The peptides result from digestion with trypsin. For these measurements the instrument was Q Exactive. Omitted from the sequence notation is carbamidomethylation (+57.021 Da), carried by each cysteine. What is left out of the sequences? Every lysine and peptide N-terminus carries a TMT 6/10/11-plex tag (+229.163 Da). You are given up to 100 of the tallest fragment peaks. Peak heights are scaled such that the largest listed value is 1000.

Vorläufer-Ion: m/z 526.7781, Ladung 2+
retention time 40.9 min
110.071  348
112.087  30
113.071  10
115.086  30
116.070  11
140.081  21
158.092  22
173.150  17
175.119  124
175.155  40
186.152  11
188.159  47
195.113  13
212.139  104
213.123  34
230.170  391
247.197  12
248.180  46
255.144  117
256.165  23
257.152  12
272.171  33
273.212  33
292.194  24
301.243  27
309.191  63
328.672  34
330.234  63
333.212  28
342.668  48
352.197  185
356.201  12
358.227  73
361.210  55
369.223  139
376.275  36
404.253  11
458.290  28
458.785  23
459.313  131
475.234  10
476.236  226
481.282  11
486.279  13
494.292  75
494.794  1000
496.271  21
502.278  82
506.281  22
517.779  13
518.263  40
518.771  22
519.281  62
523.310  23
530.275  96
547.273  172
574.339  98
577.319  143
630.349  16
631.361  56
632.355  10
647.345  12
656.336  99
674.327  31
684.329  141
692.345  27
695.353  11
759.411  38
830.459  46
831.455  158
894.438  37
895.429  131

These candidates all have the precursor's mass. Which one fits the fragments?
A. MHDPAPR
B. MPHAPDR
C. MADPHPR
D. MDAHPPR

Answer: D
How many b and y ions does each candidate match? 4 for A, 3 for B, 6 for C and 11 for D.

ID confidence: confident, 99%
Labelled peaks: {"imm. H": 110.071, "imm. R-NH3": 112.087, "y1-NH3": 158.092, "y1": 175.119, "tag ion": 230.170, "y2-NH3": 255.144, "y2": 272.171, "a1": 333.212, "b4^2": 342.668, "y3-NH3": 352.197, "b1": 361.210, "y3": 369.223, "b2": 476.236, "y4": 506.281, "parent-NH3^2": 518.263, "a3": 519.281, "b3": 547.273, "y5": 577.319, "a4": 656.336, "b4": 684.329, "y6": 692.345}